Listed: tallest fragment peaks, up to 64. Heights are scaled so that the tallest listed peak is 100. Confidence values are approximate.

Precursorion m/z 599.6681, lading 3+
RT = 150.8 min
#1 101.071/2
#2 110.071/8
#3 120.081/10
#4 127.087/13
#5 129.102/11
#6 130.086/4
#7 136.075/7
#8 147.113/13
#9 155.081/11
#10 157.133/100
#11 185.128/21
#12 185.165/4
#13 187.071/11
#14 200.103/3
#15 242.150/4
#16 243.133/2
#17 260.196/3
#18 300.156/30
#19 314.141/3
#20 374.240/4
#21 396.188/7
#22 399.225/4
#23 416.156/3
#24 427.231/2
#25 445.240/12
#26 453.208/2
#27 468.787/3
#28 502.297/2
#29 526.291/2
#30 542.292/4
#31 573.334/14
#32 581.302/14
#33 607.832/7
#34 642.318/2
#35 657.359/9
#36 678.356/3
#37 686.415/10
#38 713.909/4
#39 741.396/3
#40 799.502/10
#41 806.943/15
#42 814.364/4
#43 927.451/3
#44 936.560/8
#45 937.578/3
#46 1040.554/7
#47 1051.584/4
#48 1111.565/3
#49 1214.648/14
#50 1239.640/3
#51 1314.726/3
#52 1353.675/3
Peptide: AIGELVYDHLIAQNIK
Reliability: 99%
Mods: none | Formula: C82H133N21O24 | Calculated mass: 1795.9832 Da | Precursor mass error: -0.4 ppm | Bond coverage: 14 of 15
Labelled peaks:
#1 101.071/2 imm. Q
#2 110.071/8 imm. H
#3 120.081/10 none
#4 127.087/13 none
#5 129.102/11 y(1)-H2O
#6 130.086/4 y(1)-NH3
#7 136.075/7 imm. Y
#8 147.113/13 y(1)
#9 155.081/11 none
#10 157.133/100 a(2)
#11 185.128/21 b(2)
#12 185.165/4 none
#13 187.071/11 int GE
#14 200.103/3 int AQ
#15 242.150/4 b(3)
#16 243.133/2 int EL
#17 260.196/3 y(2)
#18 300.156/30 int IGE
#19 314.141/3 none
#20 374.240/4 y(3)
#21 396.188/7 none
#22 399.225/4 int GELV
#23 416.156/3 int YDH
#24 427.231/2 int IAQN
#25 445.240/12 none
#26 453.208/2 none
#27 468.787/3 y(8)²⁺
#28 502.297/2 y(4)
#29 526.291/2 y(9)²⁺
#30 542.292/4 none
#31 573.334/14 y(5)
#32 581.302/14 none
#33 607.832/7 y(10)²⁺
#34 642.318/2 none
#35 657.359/9 y(11)²⁺
#36 678.356/3 none
#37 686.415/10 y(6)
#38 713.909/4 y(12)²⁺
#39 741.396/3 none
#40 799.502/10 y(7)
#41 806.943/15 y(14)²⁺
#42 814.364/4 none
#43 927.451/3 none
#44 936.560/8 y(8)
#45 937.578/3 none
#46 1040.554/7 none
#47 1051.584/4 y(9)
#48 1111.565/3 b(10)
#49 1214.648/14 y(10)
#50 1239.640/3 none
#51 1314.726/3 none
#52 1353.675/3 none

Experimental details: Digestion protease: trypsin. Spectra from Q Exactive.